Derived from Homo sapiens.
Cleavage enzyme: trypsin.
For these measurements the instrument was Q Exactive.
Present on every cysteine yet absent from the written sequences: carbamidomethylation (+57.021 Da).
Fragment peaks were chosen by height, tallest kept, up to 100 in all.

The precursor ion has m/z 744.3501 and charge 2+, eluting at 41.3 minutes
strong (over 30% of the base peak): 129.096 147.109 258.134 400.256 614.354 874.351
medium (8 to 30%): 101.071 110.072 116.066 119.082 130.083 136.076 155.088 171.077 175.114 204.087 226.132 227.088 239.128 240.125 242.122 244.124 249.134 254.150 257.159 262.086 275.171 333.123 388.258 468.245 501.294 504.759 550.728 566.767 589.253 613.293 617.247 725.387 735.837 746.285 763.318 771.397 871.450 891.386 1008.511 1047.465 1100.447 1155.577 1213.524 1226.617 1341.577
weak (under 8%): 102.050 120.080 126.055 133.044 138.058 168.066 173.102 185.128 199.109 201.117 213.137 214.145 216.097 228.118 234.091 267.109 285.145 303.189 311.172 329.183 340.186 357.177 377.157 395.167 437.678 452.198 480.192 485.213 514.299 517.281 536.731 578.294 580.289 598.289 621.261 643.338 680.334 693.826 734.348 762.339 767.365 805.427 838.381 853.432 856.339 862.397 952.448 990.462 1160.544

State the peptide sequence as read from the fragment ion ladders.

The precursor ion at m/z 744.3501 carries charge 2+, so its neutral mass is 1486.686 Da.

Series: y; read from: C-terminus; start: water plus a proton (19.018):
y2 275.171: +256.153 = maybe K + Q; order not shown
y3 388.258: +113.087 = L/I
y5 614.354: +226.096 = maybe E + P; order not shown
y7 871.450: +257.096 = maybe C(+57.02) + P, or E + Q; order not shown
y8 1008.511: +137.061 = H
y9 1155.577: +147.066 = F
y10 1226.617: +71.040 = A
Remaining mass between the last y ion and MH+: 261.08 = maybe C(+57.02) + T, or M(+15.99) + N; order not shown

b series, N-terminal residue first, counted from a proton (1.007):
b2 262.086: +261.079 = maybe C(+57.02) + T, or M(+15.99) + N; order not shown
b3 333.123: +71.037 = A
b4 480.192: +147.069 = F
b5 617.247: +137.055 = H
b6 746.285: +129.038 = E
b7 874.351: +128.066 = Q
b9 1100.447: +226.096 = maybe E + P; order not shown
b10 1213.524: +113.077 = L/I
b11 1341.577: +128.053 = Q
Step from the final b ion to the whole peptide (MH+ - H2O): 128.11 = K

That gives {261.079}AFHEQ{226.096}LQK; these steps do not settle the rest. I and L are not distinguished.

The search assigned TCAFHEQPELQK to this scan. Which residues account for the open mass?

261.079: TC(cam), 261.078 by calculation
226.096: PE, 226.095 by calculation
Whole peptide: calculated 1486.687 Da, measured 1486.686.

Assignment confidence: 0.99
Fragment ions:
| m/z | ion |
|---|---|
| 101.071 | Imm-Q |
| 110.072 | Imm-H |
| 120.080 | Imm-F |
| 133.044 | Imm-C(cam) |
| 234.091 | a2 |
| 257.159 | y2-H2O |
| 262.086 | b2 |
| 275.171 | y2 |
| 333.123 | b3 |
| 340.186 | internal PEL |
| 377.157 | internal HEQ-H2O |
| 388.258 | y3 |
| 395.167 | internal HEQ |
| 437.678 | b7(2+) |
| 452.198 | a4 |
| 468.245 | internal QPEL |
| 480.192 | b4 |
| 485.213 | internal AFHE |
| 504.759 | y8(2+) |
| 550.728 | b9(2+) |
| 578.294 | y9(2+) |
| 589.253 | a5 |
| 614.354 | y5 |
| 617.247 | b5 |
| 693.826 | y11(2+) |
| 725.387 | y6-NH3 |
| 735.837 | parent-NH3(2+) |
| 746.285 | b6 |
| 853.432 | y7-H2O |
| 856.339 | b7-H2O |
| 871.450 | y7 |
| 874.351 | b7 |
| 1008.511 | y8 |
| 1100.447 | b9 |
| 1155.577 | y9 |
| 1213.524 | b10 |
| 1226.617 | y10 |
| 1341.577 | b11 |